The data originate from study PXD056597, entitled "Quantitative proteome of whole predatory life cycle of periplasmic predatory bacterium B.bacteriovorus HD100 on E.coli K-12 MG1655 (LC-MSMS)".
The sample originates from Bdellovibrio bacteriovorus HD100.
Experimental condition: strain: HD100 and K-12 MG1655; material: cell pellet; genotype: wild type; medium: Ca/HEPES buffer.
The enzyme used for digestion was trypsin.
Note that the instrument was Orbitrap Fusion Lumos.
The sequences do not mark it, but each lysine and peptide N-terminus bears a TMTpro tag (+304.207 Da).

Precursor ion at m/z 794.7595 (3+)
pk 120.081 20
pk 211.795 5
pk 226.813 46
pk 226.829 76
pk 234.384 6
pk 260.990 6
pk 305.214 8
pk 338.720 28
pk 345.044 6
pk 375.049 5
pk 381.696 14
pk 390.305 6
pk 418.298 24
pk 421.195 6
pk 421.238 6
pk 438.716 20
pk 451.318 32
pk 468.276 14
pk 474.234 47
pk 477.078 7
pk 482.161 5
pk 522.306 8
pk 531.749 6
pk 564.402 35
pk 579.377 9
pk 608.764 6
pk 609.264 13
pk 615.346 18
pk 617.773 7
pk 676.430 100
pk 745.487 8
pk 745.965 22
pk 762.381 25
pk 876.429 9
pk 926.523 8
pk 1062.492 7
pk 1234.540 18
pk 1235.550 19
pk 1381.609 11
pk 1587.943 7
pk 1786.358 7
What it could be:
1) YFM[Oxidation]NADGDFLLVPQK | 99%
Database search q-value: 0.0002
Protein match: Homogentisate 1,2-dioxygenase (hmgA, Q6MIH3)
Residues the ladder does not order: A5-D6, G7-D8, L10-V12
Ion assignments:
y_1 451.318
y_2 579.377
y_3 676.430
y_3 2+ 338.720
b_1 468.276
b_2 615.346
b_3 762.381
b_4 876.429
b_6 1062.492
b_8 1234.540
b_9 1381.609
imm(F) 120.081
tag ion 305.214
b_8 M+1 1235.550